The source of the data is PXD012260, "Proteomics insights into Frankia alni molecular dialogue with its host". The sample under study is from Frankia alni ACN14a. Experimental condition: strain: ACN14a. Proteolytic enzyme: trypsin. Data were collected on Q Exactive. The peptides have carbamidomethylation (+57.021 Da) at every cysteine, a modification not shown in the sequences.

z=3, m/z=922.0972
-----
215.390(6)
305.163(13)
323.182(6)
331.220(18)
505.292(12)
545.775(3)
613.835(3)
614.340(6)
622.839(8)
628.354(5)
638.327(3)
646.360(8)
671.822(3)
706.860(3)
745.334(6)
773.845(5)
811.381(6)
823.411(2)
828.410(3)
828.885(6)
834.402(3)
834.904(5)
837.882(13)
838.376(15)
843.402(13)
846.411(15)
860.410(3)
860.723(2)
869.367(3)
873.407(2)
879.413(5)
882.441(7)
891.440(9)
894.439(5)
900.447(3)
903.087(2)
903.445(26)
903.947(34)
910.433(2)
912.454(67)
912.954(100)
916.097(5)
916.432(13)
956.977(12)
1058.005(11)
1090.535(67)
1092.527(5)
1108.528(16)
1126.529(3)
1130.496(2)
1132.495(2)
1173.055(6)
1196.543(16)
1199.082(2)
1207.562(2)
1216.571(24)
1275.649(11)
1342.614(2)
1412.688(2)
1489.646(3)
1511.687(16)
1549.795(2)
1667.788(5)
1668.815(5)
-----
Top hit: GAGFSETSDKEGWHGKPFPEDMAKR (99%)
Modifications: none; Precursor mass error: -0.5 ppm; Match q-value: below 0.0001; Neutral mass: 2763.270 Da; Order not fixed by the main ion series: S8-D9, K10-E11, G12-W13, P17-F18, P19-D21, M22-R25
Identified fragments:
m/z 1090.535: y9+
m/z 1216.571: y21++
m/z 1108.528: y19++
m/z 846.411: y7+
m/z 916.432: parent-NH3+++
m/z 837.882: b16++
m/z 956.977: y16++
m/z 505.292: y4+
m/z 1058.005: y18++
m/z 1275.649: y11+
m/z 323.182: internal-HGK
m/z 1173.055: y20++
m/z 745.334: b14++
m/z 828.885: b16-H2O++
m/z 879.413: y23+++
m/z 773.845: b15++
m/z 916.097: parent-H2O+++
m/z 860.410: y22+++
m/z 828.410: y14++
m/z 706.860: y12++
m/z 545.775: y9++
m/z 638.327: y11++
m/z 1489.646: b14+
m/z 1207.562: y21-H2O++
m/z 1130.496: b21++
m/z 1412.688: y12+
m/z 903.087: y24+++